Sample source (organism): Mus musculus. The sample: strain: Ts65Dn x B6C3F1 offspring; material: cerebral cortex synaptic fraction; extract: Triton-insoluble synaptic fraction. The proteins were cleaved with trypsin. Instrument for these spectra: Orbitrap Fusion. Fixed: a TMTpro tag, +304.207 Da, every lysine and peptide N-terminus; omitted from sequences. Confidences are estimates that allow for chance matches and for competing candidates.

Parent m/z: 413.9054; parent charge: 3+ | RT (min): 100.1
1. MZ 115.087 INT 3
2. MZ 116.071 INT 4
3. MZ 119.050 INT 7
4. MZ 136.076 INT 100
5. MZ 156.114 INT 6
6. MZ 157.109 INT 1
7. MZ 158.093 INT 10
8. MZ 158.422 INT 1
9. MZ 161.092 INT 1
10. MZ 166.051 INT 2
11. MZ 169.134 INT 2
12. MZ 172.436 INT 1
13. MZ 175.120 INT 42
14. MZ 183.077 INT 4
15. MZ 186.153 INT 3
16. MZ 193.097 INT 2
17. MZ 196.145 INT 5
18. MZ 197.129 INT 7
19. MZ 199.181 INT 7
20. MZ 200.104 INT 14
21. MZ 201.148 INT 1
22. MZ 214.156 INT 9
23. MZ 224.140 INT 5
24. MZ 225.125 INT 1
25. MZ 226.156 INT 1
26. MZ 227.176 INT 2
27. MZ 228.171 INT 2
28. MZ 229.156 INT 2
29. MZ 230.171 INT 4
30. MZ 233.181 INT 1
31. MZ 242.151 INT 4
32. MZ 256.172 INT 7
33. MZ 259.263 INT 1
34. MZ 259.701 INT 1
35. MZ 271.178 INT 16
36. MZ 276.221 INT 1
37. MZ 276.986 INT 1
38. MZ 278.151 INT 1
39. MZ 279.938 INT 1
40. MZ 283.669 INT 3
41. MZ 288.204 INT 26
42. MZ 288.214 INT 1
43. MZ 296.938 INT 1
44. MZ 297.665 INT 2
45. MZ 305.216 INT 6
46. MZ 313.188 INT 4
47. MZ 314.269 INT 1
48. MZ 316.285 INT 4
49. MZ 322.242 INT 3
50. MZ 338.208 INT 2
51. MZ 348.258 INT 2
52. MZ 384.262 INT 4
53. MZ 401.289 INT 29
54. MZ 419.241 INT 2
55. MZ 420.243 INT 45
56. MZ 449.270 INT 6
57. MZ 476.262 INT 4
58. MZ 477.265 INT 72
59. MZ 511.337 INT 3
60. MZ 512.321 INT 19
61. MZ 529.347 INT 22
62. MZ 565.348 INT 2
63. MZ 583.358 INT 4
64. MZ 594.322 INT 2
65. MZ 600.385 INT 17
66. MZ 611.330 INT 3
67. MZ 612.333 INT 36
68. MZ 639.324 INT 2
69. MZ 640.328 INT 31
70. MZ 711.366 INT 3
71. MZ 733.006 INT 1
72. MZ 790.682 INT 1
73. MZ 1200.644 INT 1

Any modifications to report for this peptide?
No, none.

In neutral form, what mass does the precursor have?
From (m/z − 1.00728) × 3 we get 1238.694 Da.

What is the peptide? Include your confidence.
DGYAQILR
Certainty: high

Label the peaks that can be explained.
imm(Y) (136.076) | b2 (477.265) | b1 (420.243) | y1 (175.120) | a3 (612.333) | b3 (640.328) | y3 (401.289) | y2 (288.204) | y4 (529.347) | y4-17 (512.321) | y5 (600.385) | y2-17 (271.178) | AQ internal (200.104) | y1-17 (158.093) | QI-28 internal (214.156) | IL-28 internal (199.181) | a2 (449.270) | cleaved tag (305.216) | y5-17 (583.358) | QI internal (242.151) | AQI internal (313.188) | y3-17 (384.262) | y4-18 (511.337) | b4 (711.366) | IL internal (227.176) | y1-18 (157.109) | y3^2+ (201.148)